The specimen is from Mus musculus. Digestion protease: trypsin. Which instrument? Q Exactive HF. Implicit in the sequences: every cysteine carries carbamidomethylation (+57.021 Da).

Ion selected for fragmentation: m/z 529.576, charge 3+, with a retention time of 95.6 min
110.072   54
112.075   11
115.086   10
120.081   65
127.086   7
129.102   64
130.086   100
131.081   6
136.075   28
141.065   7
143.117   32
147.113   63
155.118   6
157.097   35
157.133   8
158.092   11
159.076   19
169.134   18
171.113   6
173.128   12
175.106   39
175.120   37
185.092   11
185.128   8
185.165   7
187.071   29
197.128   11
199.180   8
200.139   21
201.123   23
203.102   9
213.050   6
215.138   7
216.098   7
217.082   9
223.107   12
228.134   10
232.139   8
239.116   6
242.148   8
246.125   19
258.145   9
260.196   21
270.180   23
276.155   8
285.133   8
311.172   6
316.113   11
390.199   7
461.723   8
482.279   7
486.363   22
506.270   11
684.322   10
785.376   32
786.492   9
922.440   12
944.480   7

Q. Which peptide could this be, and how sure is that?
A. TTDAEFHTFFNEK (prob. 0.99)

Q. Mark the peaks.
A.
H immonium	110.072
F immonium	120.081
y1-H2O	129.102
y1-NH3	130.086
y1	147.113
a2	175.106
b2-H2O	185.092
b2	203.102
y2-H2O	258.145
y2	276.155
int. DAE	316.113
y3	390.199
y7^2+	461.723
y6	785.376
y7	922.440

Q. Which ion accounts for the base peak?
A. Assignment for m/z 130.086: y1-NH3, i.e. the last residue (K), charge 1+ after loss of ammonia.